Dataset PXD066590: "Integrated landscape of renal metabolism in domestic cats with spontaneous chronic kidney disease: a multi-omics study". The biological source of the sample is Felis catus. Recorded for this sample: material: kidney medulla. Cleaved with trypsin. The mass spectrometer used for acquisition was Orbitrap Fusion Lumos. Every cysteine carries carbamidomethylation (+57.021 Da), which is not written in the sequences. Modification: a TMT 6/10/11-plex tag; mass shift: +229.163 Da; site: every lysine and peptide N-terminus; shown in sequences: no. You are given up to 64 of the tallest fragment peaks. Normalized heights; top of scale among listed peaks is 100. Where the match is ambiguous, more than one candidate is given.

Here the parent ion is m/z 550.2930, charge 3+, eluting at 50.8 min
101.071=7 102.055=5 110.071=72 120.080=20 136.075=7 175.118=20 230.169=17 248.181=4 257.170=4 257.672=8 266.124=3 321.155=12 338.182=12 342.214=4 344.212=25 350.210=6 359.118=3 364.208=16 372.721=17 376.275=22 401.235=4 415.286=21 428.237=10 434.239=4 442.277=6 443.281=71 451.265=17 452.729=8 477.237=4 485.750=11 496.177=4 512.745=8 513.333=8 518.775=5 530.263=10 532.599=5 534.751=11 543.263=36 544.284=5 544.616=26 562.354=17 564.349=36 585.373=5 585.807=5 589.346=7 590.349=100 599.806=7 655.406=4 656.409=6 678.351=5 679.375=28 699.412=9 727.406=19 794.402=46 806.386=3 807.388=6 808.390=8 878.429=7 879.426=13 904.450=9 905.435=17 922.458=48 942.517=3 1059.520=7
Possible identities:
1. NVFHQDDIIYR [99%]
Chemical formula: C72[13C]4H114N19[15N]O21
Calculated monoisotopic mass: 1647.8572 Da
Precursor error: -0.0 ppm
Explained intensity: 82%
Cleavages seen: 10 of 10
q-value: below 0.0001
Source protein: Cytochrome P450 family 4 subfamily A member 11 (CYP4A11, A0ABI7ZPL5)
Position in protein: 234-244
Precursor neutral mass: 1647.857 Da
Order not shown by the fragments: none
Assignments: 101.071: Q immonium, 110.071: H immonium, 120.080: F immonium, 136.075: Y immonium, 175.118: y1, 230.169: cleaved tag, 266.124: internal-HQ, 321.155: y2-NH3, 338.182: y2, 344.212: b1, 359.118: internal-QDD, 364.208: b4++, 415.286: a2, 428.237: b5++, 434.239: y3-NH3, 443.281: b2, 451.265: y3, 452.729: y7-H2O++, 477.237: b6-NH3++, 485.750: b6++, 496.177: internal-HQDD, 530.263: y8++, 534.751: b7-NH3++, 543.263: b7++, 544.284: precursor-H2O+++, 544.616: precursor-NH3+++, 562.354: a3, 564.349: y4, 590.349: b3, 599.806: b8++, 679.375: y5, 699.412: a4, 727.406: b4, 794.402: y6, 904.450: y7-H2O, 905.435: y7-NH3, 922.458: y7, 1059.520: y8